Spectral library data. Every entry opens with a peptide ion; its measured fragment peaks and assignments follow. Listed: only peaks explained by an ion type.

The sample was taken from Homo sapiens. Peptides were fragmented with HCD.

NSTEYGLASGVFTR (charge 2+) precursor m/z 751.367
120.081[5] = immonium F
136.075[15] = immonium Y
174.087[17] = a2
175.119[12] = y1
184.072[4] = b2-H2O
202.082[37] = b2
203.102[5] = internal TE-CO
213.086[6] = internal TE-H2O
231.097[14] = internal TE
276.166[6] = y2
285.118[33] = b3-H2O
303.130[7] = b3
394.160[4] = internal TEY
414.161[19] = b4-H2O
423.234[15] = y3
432.171[10] = b4
579.325[20] = y5
641.824[4] = y12-H2O++
666.356[44] = y6
737.393[69] = y7
850.477[24] = y8
907.498[100] = y9
1070.560[78] = y10
1181.590[4] = y11-H2O
1199.604[34] = y11
1300.651[15] = y12
Reliability: high, 99%

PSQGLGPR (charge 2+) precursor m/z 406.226
112.087[2] = immonium R-NH3
157.098[29] = a2
167.082[3] = b2-H2O
175.120[14] = y1
185.093[22] = b2
255.146[7] = y2-NH3
272.173[4] = y2
295.141[9] = b3-H2O
312.168[12] = y3-NH3
329.194[21] = y3
370.172[2] = b4
442.284[9] = y4
482.272[4] = y5-NH3
499.301[60] = y5
610.335[18] = y6-NH3
627.360[53] = y6
696.379[6] = y7-H2O
714.392[100] = y7
Reliability: high, 99%

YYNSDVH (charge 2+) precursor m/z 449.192
110.072[24] = immonium H
136.076[100] = immonium Y
156.077[34] = y1
202.082[5] = internal NS
255.145[12] = y2
299.139[22] = a2
317.109[4] = internal NSD
416.179[3] = internal NSDV
457.204[3] = y4
554.221[4] = y5-NH3
571.248[12] = y5
734.312[5] = y6
Reliability: high, 99%

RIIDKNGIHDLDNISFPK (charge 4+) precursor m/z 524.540
110.072[21] = immonium H
120.081[32] = immonium F
129.103[53] = y1-H2O
130.087[17] = y1-NH3
147.113[22] = y1
201.123[12] = internal IS
226.155[30] = y2-H2O
244.166[100] = y2
253.093[15] = internal HD
270.193[8] = b2
362.212[8] = b6-NH3++
383.278[19] = b3
388.216[24] = b10+++
391.234[13] = y3
478.266[46] = y4
498.304[57] = b4
573.312[8] = b10-NH3++
581.823[25] = b10++
626.399[10] = b5
695.878[11] = b12++
696.380[11] = b12++ isotope
705.396[9] = y6
744.387[16] = b13-NH3++
752.898[22] = b13++
Reliability: high, 99%

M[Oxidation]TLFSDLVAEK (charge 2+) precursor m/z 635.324
120.080[31] = immonium F
129.102[16] = y1-H2O
130.086[10] = y1-NH3
147.113[26] = y1
185.092[18] = b2-CH4SO
221.095[41] = a2
231.079[15] = b2-H2O
249.090[100] = b2
258.144[21] = y2-H2O
276.155[19] = y2
298.175[9] = b3-CH4SO
316.151[18] = internal SDL
344.163[15] = b3-H2O
347.192[73] = y3
350.134[21] = internal FSD
362.174[34] = b3
415.217[13] = internal SDLV
446.260[28] = y4
Reliability: high, 99%